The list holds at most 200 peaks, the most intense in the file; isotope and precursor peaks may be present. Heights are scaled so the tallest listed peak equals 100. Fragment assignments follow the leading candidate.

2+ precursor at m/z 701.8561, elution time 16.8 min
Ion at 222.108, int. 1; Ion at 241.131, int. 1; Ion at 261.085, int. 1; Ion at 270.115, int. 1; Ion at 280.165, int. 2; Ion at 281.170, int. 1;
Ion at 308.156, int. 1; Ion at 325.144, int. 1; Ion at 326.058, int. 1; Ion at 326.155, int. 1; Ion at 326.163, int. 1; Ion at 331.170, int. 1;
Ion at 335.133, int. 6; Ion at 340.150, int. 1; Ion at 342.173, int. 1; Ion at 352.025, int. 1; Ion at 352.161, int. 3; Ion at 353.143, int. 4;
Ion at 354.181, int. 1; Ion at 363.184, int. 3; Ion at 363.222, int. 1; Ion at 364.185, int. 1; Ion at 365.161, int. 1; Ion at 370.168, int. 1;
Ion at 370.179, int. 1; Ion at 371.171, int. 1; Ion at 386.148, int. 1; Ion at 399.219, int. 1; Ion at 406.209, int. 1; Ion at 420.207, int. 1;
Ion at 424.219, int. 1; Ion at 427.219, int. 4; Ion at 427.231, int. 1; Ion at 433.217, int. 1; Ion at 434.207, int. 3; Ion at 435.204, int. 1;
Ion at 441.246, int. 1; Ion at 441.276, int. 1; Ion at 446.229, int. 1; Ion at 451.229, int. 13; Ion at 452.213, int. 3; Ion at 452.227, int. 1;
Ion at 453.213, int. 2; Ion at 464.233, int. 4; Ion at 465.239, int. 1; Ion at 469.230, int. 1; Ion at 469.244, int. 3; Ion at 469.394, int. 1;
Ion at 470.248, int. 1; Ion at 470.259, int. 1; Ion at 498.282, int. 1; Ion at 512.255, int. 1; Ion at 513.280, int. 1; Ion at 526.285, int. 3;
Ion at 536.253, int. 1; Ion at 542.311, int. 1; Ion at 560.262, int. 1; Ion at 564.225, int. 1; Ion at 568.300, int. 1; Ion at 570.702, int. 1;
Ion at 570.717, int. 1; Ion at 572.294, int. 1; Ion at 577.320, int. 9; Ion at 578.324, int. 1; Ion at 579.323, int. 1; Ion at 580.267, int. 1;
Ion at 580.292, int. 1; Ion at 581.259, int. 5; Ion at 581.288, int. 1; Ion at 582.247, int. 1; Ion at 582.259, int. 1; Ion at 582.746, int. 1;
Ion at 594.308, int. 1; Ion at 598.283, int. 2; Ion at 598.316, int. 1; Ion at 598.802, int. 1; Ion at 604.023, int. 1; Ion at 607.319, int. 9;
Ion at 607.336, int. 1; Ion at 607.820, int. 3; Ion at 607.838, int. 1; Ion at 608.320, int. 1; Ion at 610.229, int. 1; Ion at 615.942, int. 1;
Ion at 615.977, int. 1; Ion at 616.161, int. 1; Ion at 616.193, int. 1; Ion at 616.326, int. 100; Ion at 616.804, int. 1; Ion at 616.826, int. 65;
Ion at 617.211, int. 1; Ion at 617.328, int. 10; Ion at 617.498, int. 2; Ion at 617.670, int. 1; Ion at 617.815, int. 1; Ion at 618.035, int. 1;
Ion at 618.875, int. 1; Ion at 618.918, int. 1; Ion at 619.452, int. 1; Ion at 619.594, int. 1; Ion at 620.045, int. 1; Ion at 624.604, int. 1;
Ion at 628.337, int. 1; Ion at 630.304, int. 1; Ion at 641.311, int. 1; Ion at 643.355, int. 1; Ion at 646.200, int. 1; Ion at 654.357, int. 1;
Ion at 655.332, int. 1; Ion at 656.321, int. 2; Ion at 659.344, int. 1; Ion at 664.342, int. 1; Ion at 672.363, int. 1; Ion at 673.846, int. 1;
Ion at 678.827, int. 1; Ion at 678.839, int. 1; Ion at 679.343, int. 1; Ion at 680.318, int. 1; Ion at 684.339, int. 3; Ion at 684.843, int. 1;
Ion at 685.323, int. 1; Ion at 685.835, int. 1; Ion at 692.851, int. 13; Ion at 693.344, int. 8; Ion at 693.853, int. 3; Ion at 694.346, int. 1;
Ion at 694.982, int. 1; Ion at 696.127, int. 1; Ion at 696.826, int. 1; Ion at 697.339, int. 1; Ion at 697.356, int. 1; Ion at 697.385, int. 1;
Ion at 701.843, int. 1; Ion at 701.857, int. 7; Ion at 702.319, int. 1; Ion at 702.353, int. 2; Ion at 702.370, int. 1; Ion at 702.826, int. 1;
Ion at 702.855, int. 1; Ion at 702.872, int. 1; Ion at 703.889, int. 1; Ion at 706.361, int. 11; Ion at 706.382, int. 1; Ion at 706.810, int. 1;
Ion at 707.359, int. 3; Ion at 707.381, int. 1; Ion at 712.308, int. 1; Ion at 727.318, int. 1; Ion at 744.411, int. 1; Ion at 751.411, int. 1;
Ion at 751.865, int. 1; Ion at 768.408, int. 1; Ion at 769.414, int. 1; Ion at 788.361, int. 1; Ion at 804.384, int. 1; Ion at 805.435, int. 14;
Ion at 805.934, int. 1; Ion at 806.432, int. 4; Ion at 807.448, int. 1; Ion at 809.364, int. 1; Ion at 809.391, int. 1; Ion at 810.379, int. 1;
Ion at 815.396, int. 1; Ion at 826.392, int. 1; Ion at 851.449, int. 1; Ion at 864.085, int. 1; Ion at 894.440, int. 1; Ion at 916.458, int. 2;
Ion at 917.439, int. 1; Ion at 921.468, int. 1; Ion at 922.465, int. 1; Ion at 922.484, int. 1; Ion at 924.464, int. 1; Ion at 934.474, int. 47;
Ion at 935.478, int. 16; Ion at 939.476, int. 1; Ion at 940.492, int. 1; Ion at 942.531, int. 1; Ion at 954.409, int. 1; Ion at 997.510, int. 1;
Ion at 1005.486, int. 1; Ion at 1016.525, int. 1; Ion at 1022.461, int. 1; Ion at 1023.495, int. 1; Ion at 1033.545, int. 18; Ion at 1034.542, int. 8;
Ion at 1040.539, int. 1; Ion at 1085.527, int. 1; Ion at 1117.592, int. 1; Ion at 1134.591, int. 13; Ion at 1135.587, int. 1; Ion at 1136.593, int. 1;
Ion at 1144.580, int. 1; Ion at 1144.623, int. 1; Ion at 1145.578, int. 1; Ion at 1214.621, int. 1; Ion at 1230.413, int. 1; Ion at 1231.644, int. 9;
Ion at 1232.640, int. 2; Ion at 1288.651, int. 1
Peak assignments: 241.131 -> a3; 352.161 -> b4-H2O; 353.143 -> b4-NH3; 363.184 -> y3; 364.185 -> y3 iso1; 370.168 -> b4; 427.219 -> internal-PTVE; 441.246 -> a5; 446.229 -> y4-H2O; 451.229 -> b5-H2O; 452.213 -> b5-NH3; 453.213 -> b5-NH3 iso1; 464.233 -> y4; 465.239 -> y4 iso1; 469.244 -> b5; 470.248 -> b5 iso1; 526.285 -> internal-PTVEV; 577.320 -> y5; 578.324 -> y5 iso1; 580.267 -> b6-H2O; 581.259 -> b6-NH3; 582.259 -> b6-NH3 iso1; 598.283 -> b6; 607.319 -> y11-H2O++; 607.820 -> y11-H2O++ iso1; 608.320 -> y11-H2O++ iso2; 616.326 -> y11++; 616.826 -> y11++ iso1; 617.328 -> y11++ iso2; 655.332 -> internal-PTVEVE; 664.342 -> y12-H2O++; 680.318 -> b7-NH3; 692.851 -> precursor-H2O++; 693.344 -> precursor-NH3++; 697.356 -> b7; 701.857 -> precursor++; 702.353 -> precursor++ iso1; 702.855 -> precursor++ iso2; 706.361 -> y6; 707.359 -> y6 iso1; 805.435 -> y7; 806.432 -> y7 iso1; 809.364 -> b8-NH3; 826.392 -> b8; 916.458 -> y8-H2O; 917.439 -> y8-NH3; 921.468 -> b9-H2O; 922.465 -> b9-H2O iso1; 934.474 -> y8; 935.478 -> y8 iso1; 939.476 -> b9; 1016.525 -> y9-NH3; 1023.495 -> b10-NH3; 1033.545 -> y9; 1034.542 -> y9 iso1; 1040.539 -> b10; 1134.591 -> y10; 1135.587 -> y10 iso1; 1136.593 -> y10 iso2; 1214.621 -> y11-NH3; 1231.644 -> y11; 1232.640 -> y11 iso1
Candidate: GNPTVEVELTTDK - 99%
Modified residues: none
Formula: C59H99N15O24
Monoisotopic mass: 1401.6987 Da
Mass error: -0.8 ppm
Bonds covered: 9 of 12
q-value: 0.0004
Species: Pichia kluyveri
Neutral mass: 1401.698 Da

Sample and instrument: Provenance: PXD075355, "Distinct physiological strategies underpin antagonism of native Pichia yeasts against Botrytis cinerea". The study's record names Pichia kudriavzevii and Pichia kluyveri. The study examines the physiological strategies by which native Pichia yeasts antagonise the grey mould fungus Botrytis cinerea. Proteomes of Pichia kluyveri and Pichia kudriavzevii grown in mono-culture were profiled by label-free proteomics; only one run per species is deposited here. Recorded for this sample: material: cells from culture; treatment: mono-culture. The protease used was trypsin. Note that the instrument was timsTOF Pro.